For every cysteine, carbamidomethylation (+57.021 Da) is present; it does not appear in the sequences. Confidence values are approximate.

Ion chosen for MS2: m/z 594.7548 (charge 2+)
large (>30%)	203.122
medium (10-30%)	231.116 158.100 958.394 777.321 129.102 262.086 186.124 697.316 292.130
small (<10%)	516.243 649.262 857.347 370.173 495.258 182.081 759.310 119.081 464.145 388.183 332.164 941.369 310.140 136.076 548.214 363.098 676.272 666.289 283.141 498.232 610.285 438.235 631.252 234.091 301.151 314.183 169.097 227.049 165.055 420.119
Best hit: MVTCSDGKQY
Confidence in the match: 99%
Explained intensity: 67%; Backbone bonds with an ion: 8 of 9; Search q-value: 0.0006; Source protein: LDL receptor repeat-containing protein egg-1 (egg-1, Q09967); Observed mass: 1187.495 Da; Cleavage: one end was not made by the enzyme; Order not fixed by the main ion series: M1-V2
Ion assignments: 136.076 -> immonium Y, 182.081 -> y(1), 186.124 -> int(GK), 203.122 -> a(2), 231.116 -> b(2), 234.091 -> int(TC-CO), 262.086 -> int(TC), 292.130 -> y(2)-H2O, 301.151 -> int(DGK), 310.140 -> y(2), 314.183 -> int(GKQ), 332.164 -> b(3), 363.098 -> int(CSD), 388.183 -> int(SDGK), 420.119 -> int(CSDG), 438.235 -> y(3), 464.145 -> int(TCSD), 495.258 -> y(4), 610.285 -> y(5), 697.316 -> y(6), 857.347 -> y(7), 941.369 -> y(8)-NH3, 958.394 -> y(8)

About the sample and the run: The sample derives from Caenorhabditis elegans. Sample conditions: strain: syp-4::ha(ie29); gfp::cosa-1(meIs8); genotype: HA-tagged SYP-4, GFP-tagged COSA-1; material: meiotic nuclei from germline; time: young adult (48 hours after L1); medium: peptone-enriched nematode growth medium with E. coli OP50; treatment: bait: anti-HA antibody (SYP-4::HA); extract: anti-HA immunoprecipitation, in-gel digestion. The proteins had been digested by chymotrypsin.